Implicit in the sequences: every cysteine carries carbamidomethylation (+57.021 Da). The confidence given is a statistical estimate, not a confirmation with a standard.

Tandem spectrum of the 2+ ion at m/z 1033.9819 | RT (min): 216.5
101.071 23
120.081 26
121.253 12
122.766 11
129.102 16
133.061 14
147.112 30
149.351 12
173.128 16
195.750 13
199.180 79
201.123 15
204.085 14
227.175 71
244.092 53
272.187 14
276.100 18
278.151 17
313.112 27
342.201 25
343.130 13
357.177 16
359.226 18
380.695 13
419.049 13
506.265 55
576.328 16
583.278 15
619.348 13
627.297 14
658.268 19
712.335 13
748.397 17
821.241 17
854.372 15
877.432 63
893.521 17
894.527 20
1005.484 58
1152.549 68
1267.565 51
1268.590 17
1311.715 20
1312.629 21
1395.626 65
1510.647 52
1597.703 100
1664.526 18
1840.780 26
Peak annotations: y1 +K (147.112), y2 +M (278.151), y4 +DL (506.265), y5 +L (619.348), y6 +E (748.397), y7 +E (877.432), y8 +Q (1005.484), y9 +F (1152.549), y10 +D (1267.565), y11 +Q (1395.626), y12 +D (1510.647), y13 +S (1597.703), y15 +DQ (1840.780), b2 +LL (227.175), b3 +D (342.201), y1-H2O (129.102), y14-H2O^2 (854.372), a2 (199.180), internal DQ (244.092), internal LDQ (357.177), Q immonium (101.071), F immonium (120.081)
Proposed sequence: LLDQSDQDFQEELDLMK
Certainty: 0.99
PTMs: none
Chemical formula: C88H139N21O34S
Monoisotopic mass: 2065.9514 Da
Precursor mass error: -1.0 ppm
Explained intensity: 69%
Species: Homo sapiens
Order not shown by the fragments: D14-L15

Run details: Sample species: Homo sapiens. Experimental condition: fraction: 02. Fragmentation = HCD.